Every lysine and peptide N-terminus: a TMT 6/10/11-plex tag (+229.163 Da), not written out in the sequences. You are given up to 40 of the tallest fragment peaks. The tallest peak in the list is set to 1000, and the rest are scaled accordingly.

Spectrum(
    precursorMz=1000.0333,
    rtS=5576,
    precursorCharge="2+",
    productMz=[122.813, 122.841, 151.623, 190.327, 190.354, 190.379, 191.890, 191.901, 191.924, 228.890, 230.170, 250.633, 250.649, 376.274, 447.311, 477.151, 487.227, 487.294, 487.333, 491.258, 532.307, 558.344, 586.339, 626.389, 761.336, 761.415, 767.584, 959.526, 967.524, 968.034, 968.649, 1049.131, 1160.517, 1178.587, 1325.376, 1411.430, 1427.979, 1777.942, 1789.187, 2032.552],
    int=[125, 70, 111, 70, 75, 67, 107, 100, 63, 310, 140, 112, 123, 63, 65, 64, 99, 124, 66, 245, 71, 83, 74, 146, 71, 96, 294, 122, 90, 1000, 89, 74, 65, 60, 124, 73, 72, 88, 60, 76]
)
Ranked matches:
1. ENLATEQYLM[Oxidation]NAK | highly likely
Mods: oxidation on M10
Formula: C81[13C]8H145N19[15N]2O28S
Monoisotopic mass: 1998.0498 Da
Error: +1.1 ppm
Matched intensity: 31%
Bond coverage: 4 of 12
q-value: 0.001
Residues whose order the peaks leave open: E1-L3, A4-Y8, L9-N11
Peaks accounted for: 376.274 is y_1, 447.311 is y_2, 586.339 is b_3, 1178.587 is b_8, 967.524 is y_6-NH3, 558.344 is a_3, 968.034 is p-CH4SO^2, 230.170 is whole tag

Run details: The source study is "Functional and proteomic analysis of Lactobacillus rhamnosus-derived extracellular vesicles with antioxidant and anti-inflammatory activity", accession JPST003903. Sample source (organism): Lacticaseibacillus rhamnosus. Sample conditions: strain: BS-Pro-8 (KCTC 15876BP); material: bacterial vesicles (extracellular vesicles and cell-derived vesicles, pooled); method: TMT 6-plex, nano-LC C18, Orbitrap Exploris 480; tmt channels: extracellular vesicles and cell-derived vesicles. Proteolysis was carried out with trypsin. MS2 fragmentation method: HCD.